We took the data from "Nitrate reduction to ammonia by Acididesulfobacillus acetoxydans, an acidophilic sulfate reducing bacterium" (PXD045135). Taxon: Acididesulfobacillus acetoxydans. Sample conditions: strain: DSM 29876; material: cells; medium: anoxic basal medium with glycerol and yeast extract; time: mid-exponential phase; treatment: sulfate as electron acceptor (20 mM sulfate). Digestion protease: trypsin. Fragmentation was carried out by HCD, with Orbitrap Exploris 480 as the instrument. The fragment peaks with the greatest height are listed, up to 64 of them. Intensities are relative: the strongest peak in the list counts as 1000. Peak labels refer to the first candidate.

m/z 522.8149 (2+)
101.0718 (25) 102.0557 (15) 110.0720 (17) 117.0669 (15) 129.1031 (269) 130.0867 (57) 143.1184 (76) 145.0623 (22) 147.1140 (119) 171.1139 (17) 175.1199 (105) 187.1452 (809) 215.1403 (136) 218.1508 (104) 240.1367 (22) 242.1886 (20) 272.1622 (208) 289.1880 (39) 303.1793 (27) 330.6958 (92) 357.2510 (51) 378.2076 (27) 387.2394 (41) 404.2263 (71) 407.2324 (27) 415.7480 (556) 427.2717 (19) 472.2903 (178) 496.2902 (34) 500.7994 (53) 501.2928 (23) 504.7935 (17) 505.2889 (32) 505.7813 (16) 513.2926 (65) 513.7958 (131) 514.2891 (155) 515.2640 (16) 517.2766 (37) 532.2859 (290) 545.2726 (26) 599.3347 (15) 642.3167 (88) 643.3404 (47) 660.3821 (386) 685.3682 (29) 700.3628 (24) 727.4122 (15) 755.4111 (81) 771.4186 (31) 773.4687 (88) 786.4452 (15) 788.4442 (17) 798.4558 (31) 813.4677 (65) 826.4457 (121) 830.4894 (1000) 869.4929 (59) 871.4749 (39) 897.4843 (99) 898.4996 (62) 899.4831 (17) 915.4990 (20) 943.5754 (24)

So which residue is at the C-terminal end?
It is arginine (R).

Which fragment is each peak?
175.1199 = y1, 303.1793 = y2, 404.2263 = y3, 532.2859 = y4, 660.3821 = y5, 330.6958 = y5(2+), 773.4687 = y6, 387.2394 = y6(2+), 830.4894 = y7, 415.7480 = y7(2+), 943.5754 = y8, 472.2903 = y8(2+), 215.1403 = b2, 272.1622 = b3, 515.2640 = y4-NH3, 813.4677 = y7-NH3, 407.2324 = y7-NH3(2+), 187.1452 = a2, 143.1184 = IG-CO internal, 171.1139 = IG internal, 242.1886 = LK internal, 427.2717 = GLKQ internal, 101.0718 = imm Q

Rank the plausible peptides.
TIGLKQTQR
Confidence in the match: 99%
Competing matches: none close
Probable co-eluting peptide: QRVEELAAK [z=2] - 147.1140 = y1, 218.1508 = y2, 289.1880 = y3, 755.4111 = b6, 826.4457 = b7, 897.4843 = b8